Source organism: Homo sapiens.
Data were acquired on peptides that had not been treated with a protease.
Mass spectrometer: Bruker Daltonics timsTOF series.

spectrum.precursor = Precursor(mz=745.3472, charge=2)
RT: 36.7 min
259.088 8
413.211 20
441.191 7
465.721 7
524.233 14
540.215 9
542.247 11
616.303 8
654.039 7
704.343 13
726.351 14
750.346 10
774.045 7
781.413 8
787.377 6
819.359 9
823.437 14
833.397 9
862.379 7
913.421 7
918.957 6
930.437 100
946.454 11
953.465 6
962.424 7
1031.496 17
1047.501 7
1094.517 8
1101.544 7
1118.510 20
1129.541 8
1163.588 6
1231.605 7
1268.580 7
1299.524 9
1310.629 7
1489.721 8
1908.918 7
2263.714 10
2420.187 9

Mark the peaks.
259.09 [b2] | 441.19 [b4-H2O] | 465.72 [y7²⁺] | 542.25 [b5-H2O] | 616.30 [y10²⁺] | 704.34 [y5] | 726.35 [internal-PEGKWQ] | 833.40 [y6] | 913.42 [y7-NH3] | 930.44 [y7] | 953.47 [b9-H2O] | 1031.50 [y8] | 1118.51 [y9] | 1231.61 [y10] | 1268.58 [b11-NH3]

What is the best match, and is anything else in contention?
EELSTPEGKWQW
Conf.: 99%

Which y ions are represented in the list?
y5, y6, y7, y8, y9 and y10.

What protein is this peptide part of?
Protein TASOR (TASOR, Q9UK61), residues 1354 to 1365.